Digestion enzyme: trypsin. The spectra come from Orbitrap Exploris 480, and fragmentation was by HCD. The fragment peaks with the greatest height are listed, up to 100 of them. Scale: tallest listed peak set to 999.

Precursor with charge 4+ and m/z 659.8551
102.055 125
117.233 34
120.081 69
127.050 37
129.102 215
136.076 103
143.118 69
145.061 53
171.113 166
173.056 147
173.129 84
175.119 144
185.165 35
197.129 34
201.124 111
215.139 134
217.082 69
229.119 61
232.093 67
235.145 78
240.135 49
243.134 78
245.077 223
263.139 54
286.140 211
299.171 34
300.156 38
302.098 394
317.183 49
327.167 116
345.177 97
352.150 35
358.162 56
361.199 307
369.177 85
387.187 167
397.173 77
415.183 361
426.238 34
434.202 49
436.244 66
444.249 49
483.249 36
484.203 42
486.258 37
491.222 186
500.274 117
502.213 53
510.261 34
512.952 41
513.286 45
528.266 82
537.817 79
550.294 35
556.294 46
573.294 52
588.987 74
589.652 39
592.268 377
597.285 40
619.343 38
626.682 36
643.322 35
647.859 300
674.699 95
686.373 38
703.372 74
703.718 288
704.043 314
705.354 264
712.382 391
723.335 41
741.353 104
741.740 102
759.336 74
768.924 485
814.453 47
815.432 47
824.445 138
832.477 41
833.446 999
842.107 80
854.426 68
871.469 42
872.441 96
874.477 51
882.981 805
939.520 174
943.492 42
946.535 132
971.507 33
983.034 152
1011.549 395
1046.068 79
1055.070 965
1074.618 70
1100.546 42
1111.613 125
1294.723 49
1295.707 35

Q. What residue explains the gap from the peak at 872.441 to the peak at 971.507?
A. Between the peaks lies a gap of 99.066, matching valine (V), for which the residue mass is 99.068.

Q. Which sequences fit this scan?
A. IGDEISGSIVELEGYKLKITGGSDR [99%]

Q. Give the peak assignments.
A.
mz,ion
175.119,y1
434.202,y4
491.222,y5
592.268,y6
705.354,y7
833.446,y8
946.535,y9
1074.618,y10
537.817,y10++
619.343,y11++
1294.723,y12
647.859,y12++
712.382,y13++
768.924,y14++
512.952,y14+++
882.981,y16++
588.987,y16+++
939.520,y17++
626.682,y17+++
983.034,y18++
1011.549,y19++
674.699,y19+++
1055.070,y20++
703.718,y20+++
1111.613,y21++
171.113,b2
286.140,b3
415.183,b4
528.266,b5
872.441,b9
971.507,b10
1100.546,b11
815.432,y8-H2O
703.372,y13-H2O++
824.445,y15-H2O++
874.477,y16-NH3++
1046.068,y20-H2O++
397.173,b4-H2O
510.261,b5-H2O
597.285,b6-H2O
854.426,b9-H2O
143.118,a2
387.187,a4
500.274,a5
127.050,internal SG-H2O
145.061,internal SG
173.056,internal GD
173.129,internal IS-CO
197.129,internal IT-H2O
201.124,internal IS
215.139,internal IT
217.082,internal DE-CO
229.119,internal VE
232.093,internal SGS
243.134,internal EI
245.077,internal DE
300.156,internal LEG
302.098,internal GDE
345.177,internal ISGS
358.162,internal DEI
102.055,E immonium
136.076,Y immonium
513.286,y14+++ isotope